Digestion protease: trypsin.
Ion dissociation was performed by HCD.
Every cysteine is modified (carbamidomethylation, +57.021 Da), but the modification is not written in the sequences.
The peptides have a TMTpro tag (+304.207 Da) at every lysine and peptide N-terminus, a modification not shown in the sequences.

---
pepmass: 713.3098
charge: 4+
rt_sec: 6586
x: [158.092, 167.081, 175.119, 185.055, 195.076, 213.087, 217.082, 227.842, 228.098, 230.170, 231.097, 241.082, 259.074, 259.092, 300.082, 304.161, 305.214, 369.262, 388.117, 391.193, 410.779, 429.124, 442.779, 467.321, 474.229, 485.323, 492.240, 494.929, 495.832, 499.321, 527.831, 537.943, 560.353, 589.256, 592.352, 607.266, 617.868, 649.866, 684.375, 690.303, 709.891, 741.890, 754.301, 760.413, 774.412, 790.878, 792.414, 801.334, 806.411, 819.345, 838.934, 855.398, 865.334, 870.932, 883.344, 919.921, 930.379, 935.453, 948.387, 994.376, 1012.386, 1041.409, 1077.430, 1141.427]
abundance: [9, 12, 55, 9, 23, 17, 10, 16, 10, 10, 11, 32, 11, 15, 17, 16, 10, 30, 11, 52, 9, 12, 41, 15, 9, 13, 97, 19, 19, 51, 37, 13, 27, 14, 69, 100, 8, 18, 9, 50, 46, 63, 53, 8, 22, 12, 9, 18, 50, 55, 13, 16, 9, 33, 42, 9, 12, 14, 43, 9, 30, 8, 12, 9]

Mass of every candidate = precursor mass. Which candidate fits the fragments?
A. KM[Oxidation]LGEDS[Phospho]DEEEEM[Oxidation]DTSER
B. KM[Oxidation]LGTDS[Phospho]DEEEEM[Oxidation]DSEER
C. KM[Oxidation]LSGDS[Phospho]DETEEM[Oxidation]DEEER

Answer: A (KM[Oxidation]LGEDS[Phospho]DEEEEM[Oxidation]DTSER). b and y ion matches: 18 for A, 6 for B and 5 for C.

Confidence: confident, 99%
Annotation:
y1-NH3	158.09
y1	175.12
int(DT)	217.08
int(EE-CO)	231.10
int(EE-H2O)	241.08
int(EE)	259.09
y2	304.16
intact tag	305.21
b1++	369.26
y3	391.19
b2++	442.78
y4-H2O	474.23
y4	492.24
b3++	499.32
b4++	527.83
y5-H2O	589.26
b5++	592.35
y5	607.27
b6++	649.87
b7-H3PO4++	684.38
y6-CH4SO	690.30
b8-H3PO4++	741.89
y6	754.30
b8++	790.88
b9-H3PO4++	806.41
y7-CH4SO	819.35
b9++	855.40
y7-H2O	865.33
b10-H3PO4++	870.93
y7	883.34
b10++	919.92
b11-H3PO4++	935.45
y8-CH4SO	948.39
y8-H2O	994.38
y8	1012.39
y9-CH4SO	1077.43
y9	1141.43